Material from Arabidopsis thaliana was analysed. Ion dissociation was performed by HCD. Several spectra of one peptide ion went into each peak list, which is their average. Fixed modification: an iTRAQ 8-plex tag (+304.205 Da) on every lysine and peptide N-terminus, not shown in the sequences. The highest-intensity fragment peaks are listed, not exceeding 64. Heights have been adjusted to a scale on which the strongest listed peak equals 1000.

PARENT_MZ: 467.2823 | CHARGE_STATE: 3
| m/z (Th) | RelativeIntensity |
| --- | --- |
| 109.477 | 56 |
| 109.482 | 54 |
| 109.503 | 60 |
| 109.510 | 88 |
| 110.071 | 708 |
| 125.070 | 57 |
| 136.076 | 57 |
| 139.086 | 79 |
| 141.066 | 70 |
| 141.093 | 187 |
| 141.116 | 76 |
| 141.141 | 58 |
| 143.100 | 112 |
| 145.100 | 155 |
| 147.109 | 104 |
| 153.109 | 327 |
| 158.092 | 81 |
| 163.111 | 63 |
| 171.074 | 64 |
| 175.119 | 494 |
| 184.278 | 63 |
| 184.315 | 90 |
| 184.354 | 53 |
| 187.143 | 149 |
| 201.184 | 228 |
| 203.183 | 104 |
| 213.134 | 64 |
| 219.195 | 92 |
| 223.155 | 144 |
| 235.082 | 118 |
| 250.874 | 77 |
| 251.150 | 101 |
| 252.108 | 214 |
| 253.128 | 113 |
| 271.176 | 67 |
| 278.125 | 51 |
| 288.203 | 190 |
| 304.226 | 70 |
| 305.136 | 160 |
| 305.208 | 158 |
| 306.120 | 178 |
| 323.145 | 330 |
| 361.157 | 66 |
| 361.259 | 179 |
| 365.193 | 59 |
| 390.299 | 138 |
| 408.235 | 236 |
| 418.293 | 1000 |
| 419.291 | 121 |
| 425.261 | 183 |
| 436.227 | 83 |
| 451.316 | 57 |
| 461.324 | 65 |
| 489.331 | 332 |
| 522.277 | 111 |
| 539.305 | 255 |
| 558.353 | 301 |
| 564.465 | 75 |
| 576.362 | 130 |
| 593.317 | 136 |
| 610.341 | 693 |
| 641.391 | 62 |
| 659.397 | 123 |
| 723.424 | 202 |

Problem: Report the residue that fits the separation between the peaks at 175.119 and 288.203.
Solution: Here the gap is 113.084, a match for leucine or isoleucine (L/I) with its residue mass of 113.084.

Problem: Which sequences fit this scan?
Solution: LASTIANHIR
How sure: 0.99

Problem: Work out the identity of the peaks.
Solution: y1 = 175.119 | y2 = 288.203 | y3 = 425.261 | y3²⁺ = 213.134 | y4 = 539.305 | y5 = 610.341 | y6 = 723.424 | b1 = 418.293 | b2 = 489.331 | b3 = 576.362 | y1-NH3 = 158.092 | y2-NH3 = 271.176 | y3-NH3 = 408.235 | y4-NH3 = 522.277 | y5-NH3 = 593.317 | b3-H2O = 558.353 | b4-H2O = 659.397 | a1 = 390.299 | HI-CO internal = 223.155 | HI internal = 251.150 | NH internal = 252.108 | ANH internal = 323.145 | NHI internal = 365.193 | IANH internal = 436.227 | H immonium = 110.071 | cleaved tag = 305.208 | b1 M+1 = 419.291

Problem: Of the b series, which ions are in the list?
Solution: b1, b2 and b3.

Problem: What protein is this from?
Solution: Large ribosomal subunit protein uL13c (RPL13, Q9SYL9), residues 118 to 127.

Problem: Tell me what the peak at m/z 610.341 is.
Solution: m/z: 610.341 | Ion: y5 | Description: the last 5 residues (ANHIR), charge 1+